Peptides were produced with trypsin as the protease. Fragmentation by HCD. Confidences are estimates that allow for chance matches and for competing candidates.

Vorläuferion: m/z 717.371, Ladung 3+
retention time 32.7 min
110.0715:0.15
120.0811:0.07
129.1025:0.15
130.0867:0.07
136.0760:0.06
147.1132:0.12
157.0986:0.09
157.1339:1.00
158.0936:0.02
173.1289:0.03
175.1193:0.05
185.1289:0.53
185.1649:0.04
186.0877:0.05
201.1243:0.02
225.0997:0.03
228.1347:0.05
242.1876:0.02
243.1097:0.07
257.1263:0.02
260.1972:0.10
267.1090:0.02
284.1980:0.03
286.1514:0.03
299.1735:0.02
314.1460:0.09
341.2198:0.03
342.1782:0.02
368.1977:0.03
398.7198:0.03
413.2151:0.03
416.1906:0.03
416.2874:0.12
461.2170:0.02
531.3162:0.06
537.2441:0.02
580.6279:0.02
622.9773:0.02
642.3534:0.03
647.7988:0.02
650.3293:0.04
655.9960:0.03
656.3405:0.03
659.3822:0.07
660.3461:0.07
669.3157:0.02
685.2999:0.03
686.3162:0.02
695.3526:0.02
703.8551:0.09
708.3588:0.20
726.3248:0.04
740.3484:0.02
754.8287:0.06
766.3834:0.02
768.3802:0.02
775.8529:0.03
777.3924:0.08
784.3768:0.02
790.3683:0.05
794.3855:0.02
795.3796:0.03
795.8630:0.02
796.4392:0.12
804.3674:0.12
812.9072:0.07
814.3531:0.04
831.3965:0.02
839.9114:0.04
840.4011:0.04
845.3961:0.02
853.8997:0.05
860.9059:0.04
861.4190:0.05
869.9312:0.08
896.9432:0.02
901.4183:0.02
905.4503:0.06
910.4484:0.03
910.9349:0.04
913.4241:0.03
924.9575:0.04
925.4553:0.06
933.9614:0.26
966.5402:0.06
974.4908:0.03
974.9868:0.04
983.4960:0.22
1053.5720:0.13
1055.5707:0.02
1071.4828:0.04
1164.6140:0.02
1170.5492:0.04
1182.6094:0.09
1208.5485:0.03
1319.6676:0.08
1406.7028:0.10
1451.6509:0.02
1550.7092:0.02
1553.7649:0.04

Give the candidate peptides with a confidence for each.
AIVGANAFSHESGIHQDGVLK (very strong)

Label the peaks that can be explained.
110.07 (Imm-H); 120.08 (Imm-F); 129.10 (y1-H2O); 130.09 (y1-NH3); 147.11 (y1); 157.10 (int(VG)); 157.13 (a2); 158.09 (int(AN-CO)); 185.13 (b2); 186.09 (int(AN)); 225.10 (int(SH)); 228.13 (int(VGA)); 242.19 (y2-H2O); 243.11 (int(GAN)); 257.13 (int(ANA)); 260.20 (y2); 267.11 (int(HE)); 284.20 (b3); 314.15 (int(GANA)); 341.22 (b4); 342.18 (int(VGAN)); 398.72 (y7++); 416.29 (y4); 531.32 (y5); 622.98 (y18+++); 642.35 (y6-NH3); 656.00 (y19+++); 660.35 (y12++); 703.86 (y13++); 768.38 (y14-H2O++); 777.39 (y14++); 796.44 (y7); 812.91 (y15++); 861.42 (y16-NH3++); 869.93 (y16++); 896.94 (y17-NH3++); 905.45 (y17++); 924.96 (y18-H2O++); 925.46 (y18-NH3++); 933.96 (y18++); 966.54 (y9); 974.49 (y19-H2O++); 974.99 (y19-NH3++); 983.50 (y19++); 1053.57 (y10); 1164.61 (y11-H2O); 1182.61 (y11); 1319.67 (y12); 1406.70 (y13); 1553.76 (y14)